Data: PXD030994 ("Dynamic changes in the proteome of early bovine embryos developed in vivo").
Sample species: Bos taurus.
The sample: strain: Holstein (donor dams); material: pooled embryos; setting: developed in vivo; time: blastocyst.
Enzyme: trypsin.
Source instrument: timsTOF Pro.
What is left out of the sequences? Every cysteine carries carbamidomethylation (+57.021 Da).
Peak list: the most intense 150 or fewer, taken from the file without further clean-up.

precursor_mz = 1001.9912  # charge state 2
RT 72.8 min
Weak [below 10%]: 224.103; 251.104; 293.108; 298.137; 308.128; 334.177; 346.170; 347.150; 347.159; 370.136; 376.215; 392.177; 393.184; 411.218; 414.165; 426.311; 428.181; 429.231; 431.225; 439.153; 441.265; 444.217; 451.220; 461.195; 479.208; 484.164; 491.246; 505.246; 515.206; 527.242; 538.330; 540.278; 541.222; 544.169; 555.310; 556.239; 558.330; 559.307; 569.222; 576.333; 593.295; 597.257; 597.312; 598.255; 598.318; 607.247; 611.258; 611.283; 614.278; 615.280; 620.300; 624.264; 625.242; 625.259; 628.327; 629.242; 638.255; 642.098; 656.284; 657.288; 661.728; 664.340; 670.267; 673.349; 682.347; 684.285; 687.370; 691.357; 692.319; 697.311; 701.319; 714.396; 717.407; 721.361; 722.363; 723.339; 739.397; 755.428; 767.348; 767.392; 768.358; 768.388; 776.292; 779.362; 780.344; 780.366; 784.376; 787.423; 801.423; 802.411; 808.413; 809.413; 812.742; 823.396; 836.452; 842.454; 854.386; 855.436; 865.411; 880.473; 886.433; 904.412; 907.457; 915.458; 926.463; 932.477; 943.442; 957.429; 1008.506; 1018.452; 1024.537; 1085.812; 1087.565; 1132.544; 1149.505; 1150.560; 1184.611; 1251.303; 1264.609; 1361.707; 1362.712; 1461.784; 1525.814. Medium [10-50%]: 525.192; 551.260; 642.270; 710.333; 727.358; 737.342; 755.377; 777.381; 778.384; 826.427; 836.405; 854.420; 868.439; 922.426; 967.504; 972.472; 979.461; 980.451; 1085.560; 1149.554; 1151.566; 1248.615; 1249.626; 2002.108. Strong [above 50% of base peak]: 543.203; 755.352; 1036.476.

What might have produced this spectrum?
SYYEVLVLGGGSGGISM(+15.99)AAR (confidence 0.99)

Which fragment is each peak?
251.104: b2; 293.108: int. YE; 392.177: int. YEV; 414.165: b3; 441.265: int. EVLV; 515.206: a4; 525.192: b4-18; 543.203: b4; 551.260: y5; 614.278: a5; 624.264: b5-18; 642.270: b5; 664.340: y6; 721.361: y7; 722.363: y7 isotope; 727.358: a6; 737.342: b6-18; 755.352: b6; 826.427: a7; 836.405: b7-18; 854.420: b7; 865.411: y9; 868.439: y18-17(2+); 904.412: y10-18; 915.458: y11-64; 922.426: y10; 967.504: b8; 972.472: y12-64; 979.461: y11; 1018.452: y12-18; 1024.537: b9; 1036.476: y12; 1085.560: y13-64; 1132.544: y13-17; 1149.554: y13; 1150.560: y13 isotope; 1248.615: y14; 1264.609: b13-18; 1361.707: y15; 1362.712: y15 isotope; 1525.814: y17-64

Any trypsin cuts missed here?
No site was missed.

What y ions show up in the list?
y5, y6, y7, y9, y10, y11, y12, y13, y14 and y15.